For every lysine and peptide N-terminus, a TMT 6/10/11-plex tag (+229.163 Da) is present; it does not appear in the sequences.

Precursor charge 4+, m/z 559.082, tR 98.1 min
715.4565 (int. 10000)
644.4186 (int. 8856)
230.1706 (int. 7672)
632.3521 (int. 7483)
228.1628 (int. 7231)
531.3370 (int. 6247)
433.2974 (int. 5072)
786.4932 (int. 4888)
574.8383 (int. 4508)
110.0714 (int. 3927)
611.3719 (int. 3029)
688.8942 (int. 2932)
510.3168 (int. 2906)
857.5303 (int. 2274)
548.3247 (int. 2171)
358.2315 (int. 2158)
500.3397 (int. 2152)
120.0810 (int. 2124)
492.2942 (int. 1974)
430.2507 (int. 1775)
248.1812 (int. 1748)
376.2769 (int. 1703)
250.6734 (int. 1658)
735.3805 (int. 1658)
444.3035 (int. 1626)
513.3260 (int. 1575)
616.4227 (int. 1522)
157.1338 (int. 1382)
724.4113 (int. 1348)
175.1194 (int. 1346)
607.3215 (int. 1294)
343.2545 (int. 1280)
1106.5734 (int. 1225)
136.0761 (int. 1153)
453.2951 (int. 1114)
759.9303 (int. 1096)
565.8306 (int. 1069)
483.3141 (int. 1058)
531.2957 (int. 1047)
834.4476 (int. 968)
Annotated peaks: 230.1706 [whole tag], 343.2545 [b(1)], 376.2769 [y(1)], 433.2974 [y(2)], 444.3035 [b(2)], 453.2951 [y(4)++], 510.3168 [y(5)++], 513.3260 [b(3)-H2O], 531.2957 [y(3)-NH3], 531.3370 [b(3)], 548.3247 [y(3)], 565.8306 [y(6)-H2O++], 574.8383 [y(6)++], 616.4227 [a(4)], 632.3521 [y(7)++], 644.4186 [b(4)], 688.8942 [y(8)++], 715.4565 [b(5)], 724.4113 [y(9)++], 759.9303 [y(10)++], 786.4932 [b(6)], 857.5303 [b(7)]
Possible peptides:
1. LTSLAAALDENKDGK (99%)
Matched intensity: 67% | Backbone bonds with an ion: 14 of 14 | Protein's organism: Homo sapiens

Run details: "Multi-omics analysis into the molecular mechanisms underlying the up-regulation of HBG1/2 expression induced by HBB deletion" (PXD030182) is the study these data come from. The sample was prepared from Homo sapiens. Recorded for this sample: strain: HUDEP2; material: cells; mixed conditions: wild type and HBB knockout. The peptides come from proteins digested with trypsin. Instrument = LTQ Orbitrap; fragmentation = HCD.